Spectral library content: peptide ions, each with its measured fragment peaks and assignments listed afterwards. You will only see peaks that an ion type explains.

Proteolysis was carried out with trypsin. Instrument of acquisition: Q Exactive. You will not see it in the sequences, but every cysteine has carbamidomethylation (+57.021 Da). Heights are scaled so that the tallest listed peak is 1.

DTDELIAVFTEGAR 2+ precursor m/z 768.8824
120.081  0.274 (immonium F)
157.134  0.052 (int(IA-CO))
158.093  0.046 (y(1)-NH3+)
175.120  0.103 (y(1)+)
185.129  0.050 (int(IA))
189.087  0.083 (a(2)+)
199.072  0.161 (b(2)-H2O+)
217.082  0.203 (b(2)+)
245.077  0.291 (int(DE))
288.118  0.033 (int(TEG))
303.178  0.159 (y(3)+)
314.099  0.219 (b(3)-H2O+)
332.109  0.148 (b(3)+)
358.162  0.155 (int(DEL))
443.142  0.065 (b(4)-H2O+)
461.151  0.215 (b(4)+)
533.270  0.052 (y(5)+)
574.234  0.068 (b(5)+)
680.333  0.361 (y(6)+)
779.400  0.188 (y(7)+)
850.445  1.000 (y(8)+)
963.523  0.391 (y(9)+)
1076.613  0.109 (y(10)+)
Match confidence: confident, 99%

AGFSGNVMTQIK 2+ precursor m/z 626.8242
101.071  0.079 (a(2)+)
104.054  0.023 (immonium M)
120.081  1.000 (immonium F)
129.066  0.027 (b(2)+)
129.103  0.166 (y(1)-H2O+)
130.086  0.068 (y(1)-NH3+)
145.061  0.011 (int(SG))
147.113  0.101 (y(1)+)
172.072  0.014 (int(GN))
207.114  0.016 (int(FS-CO))
212.101  0.012 (int(TQ-H2O))
230.114  0.037 (int(TQ))
235.108  0.015 (int(FS))
260.197  0.049 (y(2)+)
271.140  0.021 (int(GNV))
274.121  0.017 (int(GFS-H2O))
292.130  0.016 (int(GFS))
343.145  0.026 (int(MTQ-H2O))
343.195  0.014 (int(TQI))
361.153  0.027 (int(MTQ))
408.228  0.012 (y(7)-H2O++)
489.302  0.068 (y(4)+)
620.339  0.058 (y(5)+)
719.409  0.025 (y(6)+)
890.462  0.038 (y(8)+)
977.507  0.036 (y(9)+)
Match confidence: confident, 99%